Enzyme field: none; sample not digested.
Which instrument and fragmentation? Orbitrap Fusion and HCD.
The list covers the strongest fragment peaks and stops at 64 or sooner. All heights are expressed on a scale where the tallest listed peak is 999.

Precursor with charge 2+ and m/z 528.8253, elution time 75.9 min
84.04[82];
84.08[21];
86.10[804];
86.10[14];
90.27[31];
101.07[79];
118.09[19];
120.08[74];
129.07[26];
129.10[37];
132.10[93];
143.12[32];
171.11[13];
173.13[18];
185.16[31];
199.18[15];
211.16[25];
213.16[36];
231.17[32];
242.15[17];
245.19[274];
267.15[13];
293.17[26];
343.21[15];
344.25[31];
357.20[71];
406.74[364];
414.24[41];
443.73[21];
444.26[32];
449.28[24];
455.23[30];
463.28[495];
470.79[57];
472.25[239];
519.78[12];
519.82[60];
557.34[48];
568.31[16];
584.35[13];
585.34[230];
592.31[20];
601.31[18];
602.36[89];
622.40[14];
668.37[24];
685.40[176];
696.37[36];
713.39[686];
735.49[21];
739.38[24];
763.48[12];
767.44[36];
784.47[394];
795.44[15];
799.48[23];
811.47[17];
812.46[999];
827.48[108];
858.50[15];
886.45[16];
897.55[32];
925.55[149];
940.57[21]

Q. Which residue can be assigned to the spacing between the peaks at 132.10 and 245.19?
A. Subtraction gives 113.09, which matches the residue mass of leucine or isoleucine (L/I) (113.08).

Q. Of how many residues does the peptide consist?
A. Number of residues: 9.

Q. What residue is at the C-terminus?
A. The residue is leucine or isoleucine (L/I).

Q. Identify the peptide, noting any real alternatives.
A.
  RVSELQVLL (firm)

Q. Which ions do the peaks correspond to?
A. 132.10 [y1]; 245.19 [y2]; 344.25 [y3]; 343.21 [b3]; 472.25 [b4]; 585.34 [b5]; 293.17 [b5(2+)]; 713.39 [b6]; 357.20 [b6(2+)]; 812.46 [b7]; 406.74 [b7(2+)]; 925.55 [b8]; 463.28 [b8(2+)]; 455.23 [b4-17]; 568.31 [b5-17]; 696.37 [b6-17]; 795.44 [b7-17]; 444.26 [a4]; 557.34 [a5]; 685.40 [a6]; 784.47 [a7]; 897.55 [a8]; 519.82 [parent-18(2+)]; 185.16 [internal VL-28]; 213.16 [internal VL]; 242.15 [internal LQ]; 84.04 [imm(E-18)]; 86.10 [imm(L/I)]; 101.07 [imm(Q)]

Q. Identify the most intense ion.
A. m/z 812.46 corresponds to b7, i.e. the first 7 residues (RVSELQV), charge 1+.

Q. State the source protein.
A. E3 SUMO-protein ligase PIAS1 (PIAS1, O75925), residues 15 to 23; it is shared, with other genes numbering 2.